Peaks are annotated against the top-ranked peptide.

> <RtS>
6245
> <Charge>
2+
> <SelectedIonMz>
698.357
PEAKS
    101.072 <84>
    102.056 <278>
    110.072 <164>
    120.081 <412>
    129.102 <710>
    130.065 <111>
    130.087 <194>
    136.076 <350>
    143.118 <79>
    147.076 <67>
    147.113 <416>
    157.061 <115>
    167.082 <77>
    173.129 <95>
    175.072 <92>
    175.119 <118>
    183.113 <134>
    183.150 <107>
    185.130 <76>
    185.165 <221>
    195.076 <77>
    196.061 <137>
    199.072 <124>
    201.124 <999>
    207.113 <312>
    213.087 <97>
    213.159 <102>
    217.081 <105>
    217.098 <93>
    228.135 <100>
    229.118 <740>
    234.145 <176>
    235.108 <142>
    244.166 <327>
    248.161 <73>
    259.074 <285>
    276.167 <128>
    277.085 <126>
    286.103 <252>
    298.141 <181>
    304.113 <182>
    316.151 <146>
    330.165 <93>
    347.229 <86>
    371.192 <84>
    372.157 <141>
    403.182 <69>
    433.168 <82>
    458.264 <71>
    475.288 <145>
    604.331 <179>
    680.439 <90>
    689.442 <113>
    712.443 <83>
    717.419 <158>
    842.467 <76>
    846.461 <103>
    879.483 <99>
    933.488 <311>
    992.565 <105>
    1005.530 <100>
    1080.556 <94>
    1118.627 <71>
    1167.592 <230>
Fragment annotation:
101.07  imm(Q)
102.06  imm(E)
120.08  imm(F)
129.10  y1-18
130.09  y1-17
147.11  y1
199.07  int(ES-18)
201.12  a2
207.11  int(SF-28)
217.08  int(ES)
217.10  int(SF-18)
229.12  b2
234.15  y2
235.11  int(SF)
298.14  b3-18
316.15  b3
330.17  int(SEI)
347.23  y3
371.19  int(IEQ)
458.26  y4-17
475.29  y4
604.33  y5
717.42  y6
846.46  y7
933.49  y8
1080.56  y9
1167.59  y10
Rank 1: VESFSEIEQLSK, 0.99
PTMs: none
Chemical formula: C61H98N14O23
Theoretical neutral mass: 1394.6929 Da
Intensity explained: 59%
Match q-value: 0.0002
From protein: Protein phosphatase 1 regulatory subunit SDS22 homolog (sds-22, P45969)
Position in protein: 269-280
Taxon: Caenorhabditis elegans
Measured neutral mass: 1394.699 Da
Order taken from the database: V1-E2

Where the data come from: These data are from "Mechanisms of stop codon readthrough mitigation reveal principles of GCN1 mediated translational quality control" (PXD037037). The study's record names Caenorhabditis elegans and Homo sapiens. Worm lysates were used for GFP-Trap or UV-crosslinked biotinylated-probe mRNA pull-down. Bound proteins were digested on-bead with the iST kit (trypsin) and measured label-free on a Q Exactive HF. The protease used was trypsin. Acquisition details: instrument Q Exactive HF, fragmentation HCD.